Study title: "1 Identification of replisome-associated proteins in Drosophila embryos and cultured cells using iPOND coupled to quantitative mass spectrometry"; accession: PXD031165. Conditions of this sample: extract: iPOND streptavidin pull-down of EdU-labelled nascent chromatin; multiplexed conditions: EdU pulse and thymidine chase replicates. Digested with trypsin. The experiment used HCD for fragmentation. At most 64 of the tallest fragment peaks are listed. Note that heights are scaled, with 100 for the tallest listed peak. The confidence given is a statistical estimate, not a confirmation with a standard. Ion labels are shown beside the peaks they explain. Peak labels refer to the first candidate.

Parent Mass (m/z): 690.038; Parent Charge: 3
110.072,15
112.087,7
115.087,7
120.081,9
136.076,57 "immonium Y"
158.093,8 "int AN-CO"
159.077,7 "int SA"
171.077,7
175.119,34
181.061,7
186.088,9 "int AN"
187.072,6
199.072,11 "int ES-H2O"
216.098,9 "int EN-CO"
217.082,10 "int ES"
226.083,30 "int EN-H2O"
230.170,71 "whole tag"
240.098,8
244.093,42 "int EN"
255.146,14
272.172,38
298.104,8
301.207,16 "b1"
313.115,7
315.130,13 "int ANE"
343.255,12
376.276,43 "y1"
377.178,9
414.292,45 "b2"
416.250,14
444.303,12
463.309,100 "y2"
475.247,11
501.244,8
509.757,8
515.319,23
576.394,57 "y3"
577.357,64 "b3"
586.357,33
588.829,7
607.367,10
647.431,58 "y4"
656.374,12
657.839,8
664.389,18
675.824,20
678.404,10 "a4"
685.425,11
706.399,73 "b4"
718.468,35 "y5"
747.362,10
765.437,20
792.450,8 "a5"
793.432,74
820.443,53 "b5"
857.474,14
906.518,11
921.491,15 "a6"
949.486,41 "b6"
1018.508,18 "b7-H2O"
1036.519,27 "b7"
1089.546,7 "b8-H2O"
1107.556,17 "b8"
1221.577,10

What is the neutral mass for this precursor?
That works out to 2067.092 Da: (m/z − 1.00728) × 3.

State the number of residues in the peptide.
Length: 15 residues.

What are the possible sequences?
[TMT6plex]-ALYENESANEAALSK[TMT6plex]
Confidence: very high, 99%

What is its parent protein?
Dehydrogenase/reductase 4 (Dhrs4, Q9VRJ4), residues 261 to 275.